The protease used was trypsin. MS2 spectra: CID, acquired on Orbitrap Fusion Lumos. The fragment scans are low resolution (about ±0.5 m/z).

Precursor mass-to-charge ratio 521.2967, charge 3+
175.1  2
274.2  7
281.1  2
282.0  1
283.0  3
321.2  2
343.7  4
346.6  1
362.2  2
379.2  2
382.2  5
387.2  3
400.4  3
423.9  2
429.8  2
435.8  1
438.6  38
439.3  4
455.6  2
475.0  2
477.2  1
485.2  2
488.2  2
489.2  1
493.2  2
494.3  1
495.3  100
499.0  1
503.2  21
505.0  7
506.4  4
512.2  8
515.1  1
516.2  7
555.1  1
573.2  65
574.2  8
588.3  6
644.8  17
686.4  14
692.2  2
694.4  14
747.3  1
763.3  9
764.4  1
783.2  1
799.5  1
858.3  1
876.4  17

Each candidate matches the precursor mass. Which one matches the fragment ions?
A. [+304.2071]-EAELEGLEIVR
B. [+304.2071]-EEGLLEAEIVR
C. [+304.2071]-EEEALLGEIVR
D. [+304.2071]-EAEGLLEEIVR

C.

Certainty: 99%
Peak assignments: 274.2 = y2, 343.7 = y6++, 387.2 = y3, 400.4 = y7++, 438.6 = b5++, 495.3 = b6++, 516.2 = y4, 573.2 = y5, 574.2 = y5 M+1, 588.3 = b8++, 644.8 = b9++, 686.4 = y6, 694.4 = b10++, 763.3 = b4, 764.4 = b4 M+1, 876.4 = b5